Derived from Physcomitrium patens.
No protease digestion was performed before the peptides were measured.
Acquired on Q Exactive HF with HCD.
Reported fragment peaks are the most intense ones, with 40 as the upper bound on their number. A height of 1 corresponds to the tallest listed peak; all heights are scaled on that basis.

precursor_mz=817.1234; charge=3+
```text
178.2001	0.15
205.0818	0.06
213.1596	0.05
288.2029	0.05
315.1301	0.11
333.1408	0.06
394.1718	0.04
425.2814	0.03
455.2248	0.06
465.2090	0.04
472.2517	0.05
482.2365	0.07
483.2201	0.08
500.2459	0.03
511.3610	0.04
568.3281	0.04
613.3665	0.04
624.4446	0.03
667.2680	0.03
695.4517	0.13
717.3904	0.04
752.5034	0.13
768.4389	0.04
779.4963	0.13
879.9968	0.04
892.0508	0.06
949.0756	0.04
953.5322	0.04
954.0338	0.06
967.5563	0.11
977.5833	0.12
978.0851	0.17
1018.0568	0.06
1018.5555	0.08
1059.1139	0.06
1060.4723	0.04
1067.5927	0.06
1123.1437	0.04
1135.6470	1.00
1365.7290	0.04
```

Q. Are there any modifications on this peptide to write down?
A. The answer is no.

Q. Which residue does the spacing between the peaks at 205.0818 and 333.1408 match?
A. The residue mass of glutamine (Q) is 128.0586, which matches the gap of 128.0590.

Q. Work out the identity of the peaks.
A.
205.0818 → y2 +GE
333.1408 → y3 +Q
667.2680 → y7
1060.4723 → y11
213.1596 → b2 +IV
511.3610 → b5 +VKA
624.4446 → b6 +L
752.5034 → b7 +Q
425.2814 → b8^2 +P
695.4517 → b13^2
779.4963 → b15^2 +PA
892.0508 → b17^2 +PQ
949.0756 → b19^2 +GG
977.5833 → b20^2 +G
1059.1139 → b21^2 +Y
1123.1437 → b22^2 +Q
315.1301 → y3-H2O
978.0851 → b20^2 isotope

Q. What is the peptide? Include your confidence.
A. {"IVVKALQPLLSARPAPQGGGYQGE": "secure"}